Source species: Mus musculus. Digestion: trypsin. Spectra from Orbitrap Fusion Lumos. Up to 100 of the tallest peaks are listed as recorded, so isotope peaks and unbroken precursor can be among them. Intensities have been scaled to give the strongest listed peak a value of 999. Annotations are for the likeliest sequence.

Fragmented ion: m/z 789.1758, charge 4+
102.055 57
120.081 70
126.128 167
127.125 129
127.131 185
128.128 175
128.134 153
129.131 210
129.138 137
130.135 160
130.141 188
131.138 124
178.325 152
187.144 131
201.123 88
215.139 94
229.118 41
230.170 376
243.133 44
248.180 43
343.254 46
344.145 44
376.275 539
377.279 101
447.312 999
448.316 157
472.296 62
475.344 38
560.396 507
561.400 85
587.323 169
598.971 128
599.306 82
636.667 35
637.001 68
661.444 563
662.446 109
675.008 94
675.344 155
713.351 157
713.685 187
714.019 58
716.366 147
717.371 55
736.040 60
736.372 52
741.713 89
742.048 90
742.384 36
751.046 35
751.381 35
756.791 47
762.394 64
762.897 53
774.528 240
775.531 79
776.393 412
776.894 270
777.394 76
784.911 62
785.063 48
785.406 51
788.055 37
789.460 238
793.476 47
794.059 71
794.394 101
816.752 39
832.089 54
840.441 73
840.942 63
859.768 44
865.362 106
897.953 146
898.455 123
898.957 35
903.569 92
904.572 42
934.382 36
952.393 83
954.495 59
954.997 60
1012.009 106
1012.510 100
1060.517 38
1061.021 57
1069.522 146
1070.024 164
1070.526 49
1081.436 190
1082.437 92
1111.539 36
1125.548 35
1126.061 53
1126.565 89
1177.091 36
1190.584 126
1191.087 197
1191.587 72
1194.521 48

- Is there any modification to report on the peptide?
  Yes, the peptide has methylthio (MMTS) blocking on C5, a TMT 6/10/11-plex tag on K9, a TMT 6/10/11-plex tag on K10 and a TMT 6/10/11-plex tag on K21.

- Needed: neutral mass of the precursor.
  3152.674 Da, obtained as 4 × (m/z − 1.00728).

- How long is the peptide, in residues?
  It has 21 residues.

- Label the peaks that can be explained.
  376.275 [y1], 447.312 [y2], 560.396 [y3], 661.444 [y4], 774.528 [y5], 903.569 [y6], 243.133 [b2], 840.441 [b10^2+], 897.953 [b11^2+], 598.971 [b11^3+], 954.495 [b12^2+], 636.667 [b12^3+], 1012.009 [b13^2+], 675.008 [b13^3+], 1069.522 [b14^2+], 713.351 [b14^3+], 1126.061 [b15^2+], 751.046 [b15^3+], 1190.584 [b16^2+], 794.059 [b16^3+], 1060.517 [b14-H2O^2+], 215.139 [a2], 201.123 [DI-CO internal], 229.118 [DI internal], 344.145 [DID internal], 102.055 [immonium E], 230.170 [cleaved tag], 126.128 [tag reporter], 127.125 [tag reporter], 127.131 [tag reporter], 128.128 [tag reporter], 128.134 [tag reporter], 129.131 [tag reporter], 129.138 [tag reporter], 130.135 [tag reporter], 130.141 [tag reporter], 131.138 [tag reporter], 377.279 [y1 M+1], 448.316 [y2 M+1], 561.400 [y3 M+1], 599.306 [b11^3+ M+1], 637.001 [b12^3+ M+1], 662.446 [y4 M+1], 675.344 [b13^3+ M+1], 713.685 [b14^3+ M+1], 714.019 [b14^3+ M+2], 751.381 [b15^3+ M+1], 775.531 [y5 M+1], 794.394 [b16^3+ M+1], 840.942 [b10^2+ M+1], 898.455 [b11^2+ M+1], 898.957 [b11^2+ M+2], 904.572 [y6 M+1], 954.997 [b12^2+ M+1], 1012.510 [b13^2+ M+1], 1061.021 [b14-H2O^2+ M+1], 1070.024 [b14^2+ M+1], 1070.526 [b14^2+ M+2], 1126.565 [b15^2+ M+1], 1191.087 [b16^2+ M+1], 1191.587 [b16^2+ M+2]

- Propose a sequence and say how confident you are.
  1) LEDEC[Methylthio]SELK[TMT6plex]K[TMT6plex]DIDDLELTLAK[TMT6plex] (confidence 99%)